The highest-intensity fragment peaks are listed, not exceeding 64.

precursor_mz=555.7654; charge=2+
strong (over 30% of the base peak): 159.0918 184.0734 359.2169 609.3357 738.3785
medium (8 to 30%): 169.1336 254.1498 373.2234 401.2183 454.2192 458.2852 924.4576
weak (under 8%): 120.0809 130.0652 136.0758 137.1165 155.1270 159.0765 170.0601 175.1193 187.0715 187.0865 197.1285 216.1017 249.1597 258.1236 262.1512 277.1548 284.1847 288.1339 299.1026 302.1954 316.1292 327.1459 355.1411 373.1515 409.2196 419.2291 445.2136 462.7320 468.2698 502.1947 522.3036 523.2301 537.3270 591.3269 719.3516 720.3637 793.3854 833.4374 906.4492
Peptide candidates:
1) DAWESLFSR: 0.99
PTMs: none; Molecular formula: C50H71N13O16; Precursor mass error: +1.9 ppm; Backbone bonds with an ion: 7 of 8; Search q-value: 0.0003; Protein: Fatty acid synthase (FASN, P49327); Residues: 1375-1383; Precursor neutral mass: 1109.516 Da
Explained peaks: 120.0809 [Imm-F], 159.0765 [a2], 159.0918 [Imm-W], 175.1193 [y1], 187.0715 [b2], 258.1236 [int AW], 262.1512 [y2], 288.1339 [int WE-CO], 316.1292 [int WE], 355.1411 [b3-H2O], 373.1515 [b3], 409.2196 [y3], 454.2192 [y7-NH3++], 462.7320 [y7++], 502.1947 [b4], 522.3036 [y4], 591.3269 [y5-H2O], 609.3357 [y5], 720.3637 [y6-H2O], 738.3785 [y6], 906.4492 [y7-H2O], 924.4576 [y7]

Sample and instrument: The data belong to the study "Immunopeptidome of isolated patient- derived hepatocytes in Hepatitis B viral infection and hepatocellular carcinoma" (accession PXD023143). The sample under study is from Homo sapiens. Sample conditions: extract: HLA-I bound peptides (immunoprecipitation). Digestion protocol: none (no protease). The instrument in this experiment was Orbitrap Fusion Lumos; ions were fragmented by HCD.